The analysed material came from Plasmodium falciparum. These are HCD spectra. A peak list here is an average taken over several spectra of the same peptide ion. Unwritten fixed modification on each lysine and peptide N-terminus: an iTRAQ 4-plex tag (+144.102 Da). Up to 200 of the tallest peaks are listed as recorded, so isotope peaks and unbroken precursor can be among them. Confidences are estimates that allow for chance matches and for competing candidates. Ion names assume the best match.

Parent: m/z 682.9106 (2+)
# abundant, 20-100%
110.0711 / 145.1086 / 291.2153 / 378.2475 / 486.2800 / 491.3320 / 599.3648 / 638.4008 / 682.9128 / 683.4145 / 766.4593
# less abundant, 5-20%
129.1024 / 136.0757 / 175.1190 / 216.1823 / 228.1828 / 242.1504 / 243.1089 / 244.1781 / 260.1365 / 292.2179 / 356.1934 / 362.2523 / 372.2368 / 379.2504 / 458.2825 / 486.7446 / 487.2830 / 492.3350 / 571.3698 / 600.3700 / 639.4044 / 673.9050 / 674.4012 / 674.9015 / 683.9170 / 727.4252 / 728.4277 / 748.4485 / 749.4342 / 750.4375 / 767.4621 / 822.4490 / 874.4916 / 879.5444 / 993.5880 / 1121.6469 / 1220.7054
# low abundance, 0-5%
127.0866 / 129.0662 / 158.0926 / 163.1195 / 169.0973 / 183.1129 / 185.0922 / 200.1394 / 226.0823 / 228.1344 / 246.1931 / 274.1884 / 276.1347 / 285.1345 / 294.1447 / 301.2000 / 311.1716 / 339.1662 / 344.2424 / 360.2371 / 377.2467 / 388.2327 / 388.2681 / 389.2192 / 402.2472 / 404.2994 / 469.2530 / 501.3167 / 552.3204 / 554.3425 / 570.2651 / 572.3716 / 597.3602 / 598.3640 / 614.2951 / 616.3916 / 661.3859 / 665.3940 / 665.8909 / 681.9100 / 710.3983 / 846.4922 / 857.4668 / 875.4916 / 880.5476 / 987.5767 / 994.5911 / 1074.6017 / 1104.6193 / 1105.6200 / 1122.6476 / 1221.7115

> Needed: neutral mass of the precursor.
1363.807 Da, the result of (m/z minus 1.00728) times 2.

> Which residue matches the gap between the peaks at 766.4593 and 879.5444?
With a residue mass of 113.0841, leucine or isoleucine (L/I) matches the gap of 113.0851.

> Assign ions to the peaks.
ion	m/z
whole tag	145.1086
internal NI-CO	200.1394
a1	216.1823
internal NI	228.1344
internal IQ	242.1504
internal QN	243.1089
b1	244.1781
y1-NH3	274.1884
internal QF	276.1347
y1	291.2153
y1 M+1	292.2179
a2	344.2424
internal QNI	356.1934
y2-H2O	360.2371
b2	372.2368
y2	378.2475
y2 M+1	379.2504
internal IQF	389.2192
a3	458.2825
b3-NH3	469.2530
b3	486.2800
b3 M+1	487.2830
y3	491.3320
y3 M+1	492.3350
y8-H2O^2	552.3204
a4	571.3698
a4 M+1	572.3716
b4	599.3648
b4 M+1	600.3700
y4	638.4008
y4 M+1	639.4044
prec-H2O^2	673.9050
prec-NH3^2	674.4012
prec-NH3^2 M+1	674.9015
prec^2	682.9128
prec^2 M+1	683.4145
prec^2 M+2	683.9170
b5-NH3	710.3983
b5	727.4252
b5 M+1	728.4277
y5-H2O	748.4485
y5-NH3	749.4342
y5-NH3 M+1	750.4375
y5	766.4593
y5 M+1	767.4621
a6	846.4922
b6-NH3	857.4668
b6	874.4916
b6 M+1	875.4916
y6	879.5444
y6 M+1	880.5476
b7	987.5767
y7	993.5880
y7 M+1	994.5911
b8	1074.6017
y8-NH3	1104.6193
y8-NH3 M+1	1105.6200
y8	1121.6469
y8 M+1	1122.6476

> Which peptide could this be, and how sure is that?
VQNIQFISK
Confidence: 99%

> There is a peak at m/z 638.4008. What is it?
Ion: y4. m/z: 638.4008. Corresponds to the last 4 residues (FISK), charge 1+.